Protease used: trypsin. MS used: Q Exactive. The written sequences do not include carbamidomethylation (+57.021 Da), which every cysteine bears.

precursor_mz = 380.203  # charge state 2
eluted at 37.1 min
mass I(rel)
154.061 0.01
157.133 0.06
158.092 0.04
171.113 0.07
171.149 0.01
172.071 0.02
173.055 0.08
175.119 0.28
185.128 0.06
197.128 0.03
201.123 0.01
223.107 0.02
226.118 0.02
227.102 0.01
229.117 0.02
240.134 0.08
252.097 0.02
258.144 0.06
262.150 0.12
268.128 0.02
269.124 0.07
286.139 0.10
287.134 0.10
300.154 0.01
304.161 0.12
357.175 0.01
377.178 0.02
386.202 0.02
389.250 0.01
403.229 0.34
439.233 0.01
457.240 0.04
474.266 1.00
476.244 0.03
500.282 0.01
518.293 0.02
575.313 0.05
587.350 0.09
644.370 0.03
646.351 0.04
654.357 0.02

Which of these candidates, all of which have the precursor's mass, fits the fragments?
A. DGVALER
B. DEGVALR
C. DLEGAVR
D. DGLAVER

Candidate D.

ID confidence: 99%
Identified fragments: 157.133 -> internal LA-CO | 158.092 -> y1-NH3 | 171.113 -> internal GL | 173.055 -> b2 | 175.119 -> y1 | 185.128 -> internal LA | 201.123 -> internal VE-CO | 229.117 -> internal VE | 258.144 -> a3 | 268.128 -> b3-H2O | 286.139 -> b3 | 287.134 -> y2-NH3 | 300.154 -> internal AVE | 304.161 -> y2 | 357.175 -> b4 | 386.202 -> y3-NH3 | 403.229 -> y3 | 457.240 -> y4-NH3 | 474.266 -> y4 | 587.350 -> y5 | 644.370 -> y6